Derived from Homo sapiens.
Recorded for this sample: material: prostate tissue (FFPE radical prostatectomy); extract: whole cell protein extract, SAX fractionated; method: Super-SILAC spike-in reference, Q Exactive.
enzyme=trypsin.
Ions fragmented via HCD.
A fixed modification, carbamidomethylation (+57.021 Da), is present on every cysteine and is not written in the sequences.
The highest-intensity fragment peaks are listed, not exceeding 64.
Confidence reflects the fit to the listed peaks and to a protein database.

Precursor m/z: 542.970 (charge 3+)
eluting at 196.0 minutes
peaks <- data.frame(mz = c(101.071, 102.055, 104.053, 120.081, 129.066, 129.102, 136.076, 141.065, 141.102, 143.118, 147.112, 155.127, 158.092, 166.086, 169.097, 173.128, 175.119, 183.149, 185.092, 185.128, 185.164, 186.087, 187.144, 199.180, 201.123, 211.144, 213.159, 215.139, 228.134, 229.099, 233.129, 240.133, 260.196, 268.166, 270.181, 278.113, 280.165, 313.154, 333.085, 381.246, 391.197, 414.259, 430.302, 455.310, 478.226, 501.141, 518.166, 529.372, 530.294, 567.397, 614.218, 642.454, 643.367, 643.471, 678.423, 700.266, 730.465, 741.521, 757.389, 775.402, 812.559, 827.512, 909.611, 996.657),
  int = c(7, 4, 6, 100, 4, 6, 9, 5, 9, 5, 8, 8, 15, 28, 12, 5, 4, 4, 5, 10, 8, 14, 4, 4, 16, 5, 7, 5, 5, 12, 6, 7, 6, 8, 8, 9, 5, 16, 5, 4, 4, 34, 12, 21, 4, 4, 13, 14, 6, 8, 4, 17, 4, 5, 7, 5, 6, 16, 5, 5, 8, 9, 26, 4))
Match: NAGN[Deamidated]CLSPAVIVGLLK (0.95)
Elemental formula: C71H123N19O22S; Bond coverage: 11 of 15; From protein: D-3-phosphoglycerate dehydrogenase (PHGDH, O43175); Organism: Homo sapiens; Order not shown by the fragments: N1-A2, G3-C5, L6-S7
Matched peaks:
- 129.10: y(1)-H2O
- 147.11: y(1)
- 158.09: a(2)
- 186.09: b(2)
- 187.14: y(3)^2
- 260.20: y(2)
- 268.17: int PAV
- 270.18: int IVG
- 333.09: int GN[Deamidated]C
- 381.25: int PAVI
- 430.30: y(4)
- 455.31: y(9)^2
- 501.14: b(5)-NH3
- 518.17: b(5)
- 529.37: y(5)
- 614.22: b(6)-NH3
- 642.45: y(6)
- 700.27: b(7)-H2O
- 741.52: y(7)
- 812.56: y(8)
- 909.61: y(9)